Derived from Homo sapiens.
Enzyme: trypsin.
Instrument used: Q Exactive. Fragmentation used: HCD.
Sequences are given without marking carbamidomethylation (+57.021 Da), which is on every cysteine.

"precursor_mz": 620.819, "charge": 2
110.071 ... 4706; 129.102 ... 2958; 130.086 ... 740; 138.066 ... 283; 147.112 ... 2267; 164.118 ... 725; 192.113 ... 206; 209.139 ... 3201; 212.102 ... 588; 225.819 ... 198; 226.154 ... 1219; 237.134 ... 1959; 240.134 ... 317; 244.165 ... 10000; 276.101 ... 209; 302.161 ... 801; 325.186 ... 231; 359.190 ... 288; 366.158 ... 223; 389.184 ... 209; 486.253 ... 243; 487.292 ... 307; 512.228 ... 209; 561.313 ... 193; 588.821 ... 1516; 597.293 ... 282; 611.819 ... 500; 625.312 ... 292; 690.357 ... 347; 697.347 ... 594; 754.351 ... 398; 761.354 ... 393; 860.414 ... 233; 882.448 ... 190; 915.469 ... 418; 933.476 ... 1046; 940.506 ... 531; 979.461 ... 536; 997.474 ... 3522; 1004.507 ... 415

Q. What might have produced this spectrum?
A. HVM(ox)QLEKDPK (99%)

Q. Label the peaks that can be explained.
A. y2 244.17, imm(H) 110.07, b8 997.47, a2 209.14, y1-H2O 129.10, y1 147.11, b2 237.13, prec-CH4SO²⁺ 588.82, y2-H2O 226.15, b8-CH4SO 933.48, y1-NH3 130.09, b8-H2O 979.46, y8-CH4SO 940.51, prec-H2O²⁺ 611.82, y8 1004.51, b6 754.35, b6-CH4SO 690.36, b5 625.31, y3 359.19, internal LEKD 486.25, b3-H2O 366.16, internal M(ox)Q 276.10, b4 512.23, internal M(ox)QL 389.18, b5-CH4SO 561.31, b7 882.45

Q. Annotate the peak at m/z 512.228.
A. Assignment for m/z 512.228: b4, i.e. the first 4 residues (HVMQ), charge 1+.

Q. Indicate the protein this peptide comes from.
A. AT-rich interactive domain-containing protein 2 (ARID2, Q68CP9), residues 189 to 198.